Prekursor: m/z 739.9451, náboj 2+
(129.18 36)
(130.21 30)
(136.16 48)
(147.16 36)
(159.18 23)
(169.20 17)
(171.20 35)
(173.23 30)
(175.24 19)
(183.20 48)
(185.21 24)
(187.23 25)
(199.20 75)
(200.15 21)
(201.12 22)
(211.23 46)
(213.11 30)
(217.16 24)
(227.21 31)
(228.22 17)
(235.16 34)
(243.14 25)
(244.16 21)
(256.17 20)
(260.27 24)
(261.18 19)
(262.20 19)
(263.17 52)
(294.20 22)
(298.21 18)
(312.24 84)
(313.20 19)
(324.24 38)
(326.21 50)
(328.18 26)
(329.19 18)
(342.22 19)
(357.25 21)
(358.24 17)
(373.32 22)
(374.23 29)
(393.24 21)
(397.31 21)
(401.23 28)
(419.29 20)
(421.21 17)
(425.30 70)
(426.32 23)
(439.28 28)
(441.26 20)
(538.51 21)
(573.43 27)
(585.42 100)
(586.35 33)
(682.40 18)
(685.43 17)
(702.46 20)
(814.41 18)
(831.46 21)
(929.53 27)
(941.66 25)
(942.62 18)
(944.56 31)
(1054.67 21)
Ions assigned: 147.16 y1 +K; 260.27 y2 +I; 373.32 y3 +L; 585.42 y5 +PD; 941.66 y8 +IQD; 1054.67 y9 +I; 199.20 b2 +TP; 312.24 b3 +I; 425.30 b4 +L; 538.51 b5 +I; 129.18 y1-H2O; 682.40 y6-H2O; 294.20 b3-H2O; 171.20 a2; 397.31 a4; 426.32 b4 13C; 586.35 y5 13C; 942.62 y8 13C
Proposed sequence: TPILIIQDPDLIK
Estimated confidence: 99%
Modifications: none | Matched intensity: 36% | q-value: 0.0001 | Measured neutral mass: 1477.876 Da

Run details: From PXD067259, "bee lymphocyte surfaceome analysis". The analysed material came from Apis mellifera. Hemolymph hemocytes pelleted, washed with EDTA-DPBS or EDTA-ABC, cell-surface shaving with trypsin 1 h at 37°C, supernatant further digested 16 h, Omix tip cleanup; nano LC (uPAC column) on Orbitrap Exploris 240, 60 min DDA shotgun. Conditions of this sample: material: hemocytes; extract: cell-surface tryptic shaving peptides. The protease here was trypsin. Instrument: Orbitrap Exploris 240; fragmentation: HCD. The fragment scans are low resolution (about ±0.5 m/z).